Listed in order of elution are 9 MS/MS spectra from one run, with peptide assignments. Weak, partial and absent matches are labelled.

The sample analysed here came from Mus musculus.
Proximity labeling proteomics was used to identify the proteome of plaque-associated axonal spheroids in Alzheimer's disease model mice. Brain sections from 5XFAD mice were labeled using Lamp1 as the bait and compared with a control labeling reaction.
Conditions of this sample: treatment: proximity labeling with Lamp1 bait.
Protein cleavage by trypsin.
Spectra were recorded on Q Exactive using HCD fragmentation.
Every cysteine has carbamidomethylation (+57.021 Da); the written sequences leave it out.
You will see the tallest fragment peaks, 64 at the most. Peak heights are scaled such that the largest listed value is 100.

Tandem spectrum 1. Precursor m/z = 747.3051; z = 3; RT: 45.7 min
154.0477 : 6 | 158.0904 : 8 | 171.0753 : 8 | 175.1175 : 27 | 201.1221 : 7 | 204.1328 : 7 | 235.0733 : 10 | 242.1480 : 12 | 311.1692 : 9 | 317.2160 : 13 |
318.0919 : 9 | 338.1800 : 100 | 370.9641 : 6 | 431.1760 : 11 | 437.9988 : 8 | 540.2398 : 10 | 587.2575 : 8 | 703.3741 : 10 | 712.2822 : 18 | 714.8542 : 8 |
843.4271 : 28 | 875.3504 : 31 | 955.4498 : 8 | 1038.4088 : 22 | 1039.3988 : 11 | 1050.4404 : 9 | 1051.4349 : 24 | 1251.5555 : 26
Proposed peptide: SM(+15.99)ESN(+0.98)GRPSTHYYGDSDYR picked at isotope +1 (0.85)
Peaks accounted for: y1 175.1175; y2 338.1800; y4 540.2398; y6 712.2822; y7 875.3504; y8 1038.4088; b2 235.0733; y1-NH3 158.0904; b2-CH4SO 171.0753; int(DSD) 318.0919

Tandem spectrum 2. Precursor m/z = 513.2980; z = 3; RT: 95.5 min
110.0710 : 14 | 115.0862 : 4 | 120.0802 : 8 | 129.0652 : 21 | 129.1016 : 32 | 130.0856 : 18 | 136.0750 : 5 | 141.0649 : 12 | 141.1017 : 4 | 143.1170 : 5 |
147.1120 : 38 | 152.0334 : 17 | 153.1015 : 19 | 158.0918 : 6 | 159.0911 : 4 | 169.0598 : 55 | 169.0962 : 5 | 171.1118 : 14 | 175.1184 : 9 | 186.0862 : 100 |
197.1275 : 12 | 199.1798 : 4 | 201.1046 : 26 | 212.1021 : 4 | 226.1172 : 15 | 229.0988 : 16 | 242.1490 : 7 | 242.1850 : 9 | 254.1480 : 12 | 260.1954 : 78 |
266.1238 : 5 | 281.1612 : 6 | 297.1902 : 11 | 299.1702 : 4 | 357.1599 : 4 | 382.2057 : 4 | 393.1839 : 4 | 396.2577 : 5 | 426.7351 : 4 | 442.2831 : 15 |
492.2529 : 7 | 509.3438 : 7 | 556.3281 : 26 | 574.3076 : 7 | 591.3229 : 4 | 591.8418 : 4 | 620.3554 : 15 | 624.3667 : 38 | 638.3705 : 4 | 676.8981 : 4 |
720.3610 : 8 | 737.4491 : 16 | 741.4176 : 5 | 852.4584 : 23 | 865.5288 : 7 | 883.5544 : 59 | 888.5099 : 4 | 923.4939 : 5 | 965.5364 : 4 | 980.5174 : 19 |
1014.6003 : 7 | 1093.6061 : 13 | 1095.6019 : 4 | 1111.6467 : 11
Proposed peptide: GQIGAPMPGK(+14.02)VIDIK (0.70) or GQIGAPMPGKVID(+14.02)IK (0.15)
Same sequence; the site is what is uncertain.
Peaks accounted for, taking the likeliest candidate: y1 147.1120; y2 260.1954; y8 883.5544; y8^2 442.2831; y9 1014.6003; y10 1111.6467; y10^2 556.3281; y11^2 591.8418; y12^2 620.3554; y13^2 676.8981; b2 186.0862; b3 299.1702; y1-H2O 129.1016; y1-NH3 130.0856; y2-H2O 242.1850; b2-NH3 169.0598; b3-H2O 281.1612; a2 158.0918; int(GA) 129.0652; int(AP-CO) 141.1017; int(IG-CO) 143.1170; int(AP) 169.0962; int(IG) 171.1118; int(PM-CO) 201.1046; int(GAP) 226.1172; int(PM) 229.0988; int(QI) 242.1490; int(PGK(+14.02)) 297.1902; int(GAPM) 357.1599; int(PGK(+14.02)V) 396.2577; int(PGK(+14.02)VI) 509.3438; int(PGK(+14.02)VID) 624.3667

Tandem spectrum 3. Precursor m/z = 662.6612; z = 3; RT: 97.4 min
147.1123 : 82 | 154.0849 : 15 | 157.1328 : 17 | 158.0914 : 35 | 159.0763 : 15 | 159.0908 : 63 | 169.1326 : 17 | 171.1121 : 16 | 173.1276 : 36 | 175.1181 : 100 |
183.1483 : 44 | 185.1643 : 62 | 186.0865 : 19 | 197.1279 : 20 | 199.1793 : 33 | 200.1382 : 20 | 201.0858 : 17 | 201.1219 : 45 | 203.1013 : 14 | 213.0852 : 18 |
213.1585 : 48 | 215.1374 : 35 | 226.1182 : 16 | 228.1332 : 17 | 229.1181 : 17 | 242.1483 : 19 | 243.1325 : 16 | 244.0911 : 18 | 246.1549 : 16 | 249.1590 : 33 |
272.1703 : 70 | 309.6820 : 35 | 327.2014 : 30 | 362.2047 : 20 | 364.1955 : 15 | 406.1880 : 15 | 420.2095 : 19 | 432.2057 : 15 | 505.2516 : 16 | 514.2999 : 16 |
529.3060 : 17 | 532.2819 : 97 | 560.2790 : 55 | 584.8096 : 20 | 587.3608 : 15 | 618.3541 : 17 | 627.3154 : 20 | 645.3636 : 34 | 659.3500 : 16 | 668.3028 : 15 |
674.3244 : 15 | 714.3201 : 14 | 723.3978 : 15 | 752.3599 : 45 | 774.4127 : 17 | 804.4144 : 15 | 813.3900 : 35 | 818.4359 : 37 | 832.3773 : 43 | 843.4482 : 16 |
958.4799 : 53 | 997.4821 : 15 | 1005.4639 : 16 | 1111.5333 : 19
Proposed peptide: GQHYDLVLN(+0.98)GNEIGGGSVR (0.75) or GQHYDLVLNGN(+0.98)EIGGGSVR (0.15)
Peaks accounted for, taking the likeliest candidate: y1 175.1181; y6 532.2819; y7 645.3636; y8 774.4127; b2 186.0865; b6 714.3201; b7 813.3900; a2 158.0914

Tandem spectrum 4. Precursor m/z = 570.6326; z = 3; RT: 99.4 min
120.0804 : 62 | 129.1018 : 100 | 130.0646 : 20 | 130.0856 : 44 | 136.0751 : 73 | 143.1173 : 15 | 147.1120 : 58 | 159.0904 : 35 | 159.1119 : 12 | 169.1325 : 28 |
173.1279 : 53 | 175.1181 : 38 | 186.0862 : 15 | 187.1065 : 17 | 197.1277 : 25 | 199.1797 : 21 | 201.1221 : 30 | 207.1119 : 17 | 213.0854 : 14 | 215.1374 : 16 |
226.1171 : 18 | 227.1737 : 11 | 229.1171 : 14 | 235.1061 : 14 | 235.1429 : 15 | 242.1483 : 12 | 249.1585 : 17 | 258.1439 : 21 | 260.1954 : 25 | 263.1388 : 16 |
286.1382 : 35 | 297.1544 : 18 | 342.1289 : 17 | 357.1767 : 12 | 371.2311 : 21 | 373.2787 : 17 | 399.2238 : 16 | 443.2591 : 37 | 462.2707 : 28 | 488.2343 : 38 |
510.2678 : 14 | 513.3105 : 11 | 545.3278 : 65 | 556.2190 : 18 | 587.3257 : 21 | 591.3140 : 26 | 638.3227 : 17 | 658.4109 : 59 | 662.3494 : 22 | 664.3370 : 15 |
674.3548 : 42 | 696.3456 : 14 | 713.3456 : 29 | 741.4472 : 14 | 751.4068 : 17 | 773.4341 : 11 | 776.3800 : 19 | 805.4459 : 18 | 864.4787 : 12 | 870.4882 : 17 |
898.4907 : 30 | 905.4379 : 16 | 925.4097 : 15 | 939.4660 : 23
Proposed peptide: KAYVEANQ(+0.98)M(+15.99)LGDLIK (0.70) or KAYVEAN(+0.98)QM(+15.99)LGDLIK (0.20) or KAYVEANQM(+15.99)LGDLIK picked at isotope +1 (0.10)
Peaks accounted for, taking the likeliest candidate: y1 147.1120; y2 260.1954; y3 373.2787; y5 545.3278; y6 658.4109; y7 805.4459; b4 462.2707; b5 591.3140; b6 662.3494; b7 776.3800; b8 905.4379; y1-H2O 129.1018; y1-NH3 130.0856; y7-CH4SO 741.4472; y8-CH4SO 870.4882; int(LGD) 286.1382; int(LGDL) 399.2238; imm. Y 136.0751

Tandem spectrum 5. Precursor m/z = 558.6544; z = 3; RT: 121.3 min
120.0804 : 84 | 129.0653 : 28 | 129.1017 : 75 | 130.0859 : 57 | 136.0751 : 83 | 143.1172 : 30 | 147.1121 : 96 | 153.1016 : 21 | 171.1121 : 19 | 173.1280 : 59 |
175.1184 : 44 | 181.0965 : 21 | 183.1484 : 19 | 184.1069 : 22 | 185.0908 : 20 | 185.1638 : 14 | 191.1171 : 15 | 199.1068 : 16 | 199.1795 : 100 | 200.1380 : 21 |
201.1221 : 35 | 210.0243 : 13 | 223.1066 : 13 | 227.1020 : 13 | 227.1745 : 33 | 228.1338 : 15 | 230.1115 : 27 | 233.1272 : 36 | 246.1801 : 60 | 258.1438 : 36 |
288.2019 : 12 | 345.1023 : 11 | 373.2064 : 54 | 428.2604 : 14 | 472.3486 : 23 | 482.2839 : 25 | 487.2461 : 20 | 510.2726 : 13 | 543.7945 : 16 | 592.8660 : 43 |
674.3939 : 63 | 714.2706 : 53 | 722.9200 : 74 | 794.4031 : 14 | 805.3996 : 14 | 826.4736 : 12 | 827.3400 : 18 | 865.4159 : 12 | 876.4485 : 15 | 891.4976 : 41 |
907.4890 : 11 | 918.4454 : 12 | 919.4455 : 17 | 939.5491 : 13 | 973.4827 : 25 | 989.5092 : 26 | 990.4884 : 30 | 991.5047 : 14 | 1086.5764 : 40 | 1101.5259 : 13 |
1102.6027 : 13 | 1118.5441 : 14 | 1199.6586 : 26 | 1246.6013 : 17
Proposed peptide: GATPYGGVK(+14.02)LEDLIVK (0.25) or GATPYGGVKLED(+14.02)LIVK (0.05) or GATPYGGVKLE(+14.02)DLIVK (0.05)
Same sequence; the site is what is uncertain.
Peaks accounted for, taking the likeliest candidate: y1 147.1121; y2 246.1801; y4 472.3486; y11^2 592.8660; y12^2 674.3939; y13^2 722.9200; y13^3 482.2839; b2 129.0653; b3 230.1115; y1-H2O 129.1017; y1-NH3 130.0859; imm. Y 136.0751

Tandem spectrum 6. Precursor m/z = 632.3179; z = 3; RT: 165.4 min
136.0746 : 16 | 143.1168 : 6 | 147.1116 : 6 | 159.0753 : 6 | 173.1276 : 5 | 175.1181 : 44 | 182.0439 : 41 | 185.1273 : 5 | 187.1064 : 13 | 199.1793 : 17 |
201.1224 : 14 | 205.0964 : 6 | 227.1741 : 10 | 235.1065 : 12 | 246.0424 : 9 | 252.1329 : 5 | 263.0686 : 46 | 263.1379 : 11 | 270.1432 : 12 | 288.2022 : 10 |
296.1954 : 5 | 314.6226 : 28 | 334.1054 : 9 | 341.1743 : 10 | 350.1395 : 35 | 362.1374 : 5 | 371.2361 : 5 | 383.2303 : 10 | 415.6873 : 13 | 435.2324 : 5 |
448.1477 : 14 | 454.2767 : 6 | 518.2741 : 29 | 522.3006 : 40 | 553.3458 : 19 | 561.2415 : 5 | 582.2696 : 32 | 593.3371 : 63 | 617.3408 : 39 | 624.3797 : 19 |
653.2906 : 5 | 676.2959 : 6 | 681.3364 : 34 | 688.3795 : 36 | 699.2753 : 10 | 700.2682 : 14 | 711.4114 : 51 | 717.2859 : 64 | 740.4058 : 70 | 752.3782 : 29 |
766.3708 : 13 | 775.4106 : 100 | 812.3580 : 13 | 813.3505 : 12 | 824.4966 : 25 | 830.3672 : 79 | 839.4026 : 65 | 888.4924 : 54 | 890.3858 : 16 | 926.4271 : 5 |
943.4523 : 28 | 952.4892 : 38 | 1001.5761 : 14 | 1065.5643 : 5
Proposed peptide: DM(+15.99)ANPTALLLSAVM(+31.99)MLR (0.60) or DM(+15.99)ANPTALLLSAVMM(+31.99)LR (0.30)
Same sequence; the site is what is uncertain.
Peaks accounted for, taking the likeliest candidate: y1 175.1181; y2 288.2022; y4 582.2696; y5 681.3364; y5^2 341.1743; y6 752.3782; y7 839.4026; y8 952.4892; y9 1065.5643; b2 263.0686; b3 334.1054; b4 448.1477; b7 717.2859; b8 830.3672; b9 943.4523; b7-CH4SO 653.2906; b7-H2O 699.2753; b7-NH3 700.2682; b8-CH4SO 766.3708; b8-H2O 812.3580; b8-NH3 813.3505; b9-NH3 926.4271; int(PTA-H2O) 252.1329; int(PTA) 270.1432; int(PTAL) 383.2303

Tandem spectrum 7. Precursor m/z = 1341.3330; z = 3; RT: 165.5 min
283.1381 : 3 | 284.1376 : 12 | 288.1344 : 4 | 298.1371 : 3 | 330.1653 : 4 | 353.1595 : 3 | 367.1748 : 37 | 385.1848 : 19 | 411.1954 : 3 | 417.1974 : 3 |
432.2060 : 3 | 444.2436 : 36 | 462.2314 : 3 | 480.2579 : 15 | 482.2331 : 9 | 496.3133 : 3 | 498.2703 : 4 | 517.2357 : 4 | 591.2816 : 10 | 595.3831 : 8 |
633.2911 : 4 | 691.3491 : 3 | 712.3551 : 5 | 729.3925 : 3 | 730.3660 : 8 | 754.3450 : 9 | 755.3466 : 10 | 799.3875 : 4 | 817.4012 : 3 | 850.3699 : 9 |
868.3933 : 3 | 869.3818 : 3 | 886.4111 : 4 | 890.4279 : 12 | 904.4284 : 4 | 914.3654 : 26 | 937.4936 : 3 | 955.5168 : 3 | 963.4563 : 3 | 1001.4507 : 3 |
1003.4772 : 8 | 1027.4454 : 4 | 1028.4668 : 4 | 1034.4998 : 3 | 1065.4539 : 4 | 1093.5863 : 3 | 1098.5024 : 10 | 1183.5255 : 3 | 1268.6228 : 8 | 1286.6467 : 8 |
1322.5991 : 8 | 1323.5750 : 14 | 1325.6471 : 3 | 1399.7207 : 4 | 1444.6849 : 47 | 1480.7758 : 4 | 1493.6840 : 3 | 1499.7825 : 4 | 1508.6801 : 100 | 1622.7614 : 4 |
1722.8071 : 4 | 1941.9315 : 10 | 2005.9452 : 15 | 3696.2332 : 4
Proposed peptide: LESLTDASSPVSVLVWTTQPWTIPANQAICYM(+15.99)PEAK picked at isotope +2 (0.90)
Peaks accounted for: y4 444.2436; y5 591.2816; y6 754.3450; y7 914.3654; y8 1027.4454; y9 1098.5024; y13 1508.6801; y15 1722.8071; y17 2005.9452; y17^2 1003.4772; b3 330.1653; b7 730.3660; b8 817.4012; b9 904.4284; b13 1286.6467; b14 1399.7207; y7-CH4SO 850.3699; y8-CH4SO 963.4563; y9-CH4SO 1034.4998; y11-H2O 1322.5991; y11-NH3 1323.5750; y13-CH4SO 1444.6849; b7-H2O 712.3551; b8-H2O 799.3875; b9-H2O 886.4111; b13-H2O 1268.6228; b15-H2O 1480.7758; int(PAN) 283.1381; int(PW) 284.1376; int(WT) 288.1344; int(PEA) 298.1371; int(PWT-H2O) 367.1748; int(PWT) 385.1848; int(PANQ) 411.1954; int(SLTD) 417.1974; int(PANQA) 482.2331; int(PVSVL) 496.3133; int(PWTI) 498.2703; int(WTTQ) 517.2357; int(PVSVLV) 595.3831; y6 iso1 755.3466

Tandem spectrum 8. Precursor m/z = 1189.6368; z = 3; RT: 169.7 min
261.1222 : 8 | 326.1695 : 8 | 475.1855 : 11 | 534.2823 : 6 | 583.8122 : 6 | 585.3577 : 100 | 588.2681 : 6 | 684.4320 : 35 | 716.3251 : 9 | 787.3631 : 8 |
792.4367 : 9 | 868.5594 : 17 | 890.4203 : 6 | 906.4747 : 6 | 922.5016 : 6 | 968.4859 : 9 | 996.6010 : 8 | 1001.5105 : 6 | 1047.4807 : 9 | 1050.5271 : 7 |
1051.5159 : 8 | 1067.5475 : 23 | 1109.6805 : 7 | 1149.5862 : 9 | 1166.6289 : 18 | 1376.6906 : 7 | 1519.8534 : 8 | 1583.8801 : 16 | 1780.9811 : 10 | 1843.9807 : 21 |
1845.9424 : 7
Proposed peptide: FLGPDNNPLVVLNLSEPYPTM(+15.99)ELQAIVPEVLK picked at isotope +1 (0.85)
Peaks accounted for: y5 585.3577; y6 684.4320; y8 868.5594; y9 996.6010; y10 1109.6805; y14 1583.8801; y14^2 792.4367; y16 1843.9807; y16^2 922.5016; b9 968.4859; b10 1067.5475; b11 1166.6289; b10-NH3 1050.5271; b11-NH3 1149.5862; int(PY) 261.1222; int(VPE) 326.1695; int(PTM(+15.99)E) 475.1855; int(PTM(+15.99)EL) 588.2681; int(PTM(+15.99)ELQ) 716.3251

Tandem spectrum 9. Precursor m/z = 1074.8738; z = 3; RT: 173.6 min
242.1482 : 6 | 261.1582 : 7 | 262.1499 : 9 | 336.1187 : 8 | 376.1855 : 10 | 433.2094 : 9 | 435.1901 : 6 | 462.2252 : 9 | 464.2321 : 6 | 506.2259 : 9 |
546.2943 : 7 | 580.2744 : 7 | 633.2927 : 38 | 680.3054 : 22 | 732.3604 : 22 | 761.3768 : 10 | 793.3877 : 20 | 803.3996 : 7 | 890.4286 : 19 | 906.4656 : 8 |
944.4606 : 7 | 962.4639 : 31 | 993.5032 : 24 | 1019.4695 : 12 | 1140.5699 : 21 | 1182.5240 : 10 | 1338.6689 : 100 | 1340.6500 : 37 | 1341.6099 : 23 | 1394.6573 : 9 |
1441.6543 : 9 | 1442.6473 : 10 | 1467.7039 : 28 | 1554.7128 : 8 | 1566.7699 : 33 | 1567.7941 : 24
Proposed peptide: STM(+15.99)VAQSQIGFIDFIVEPTFSLLTDSTEK picked at isotope +2 (0.99)
Peaks accounted for: y4 464.2321; y6 680.3054; y7 793.3877; y8 906.4656; y9 993.5032; y10 1140.5699; y12 1338.6689; y13 1467.7039; y14 1566.7699; b3 336.1187; b4 435.1901; b5 506.2259; b9 962.4639; b10 1019.4695; b13 1394.6573; b9-H2O 944.4606; int(QI) 242.1482; int(FI) 261.1582; int(FID) 376.1855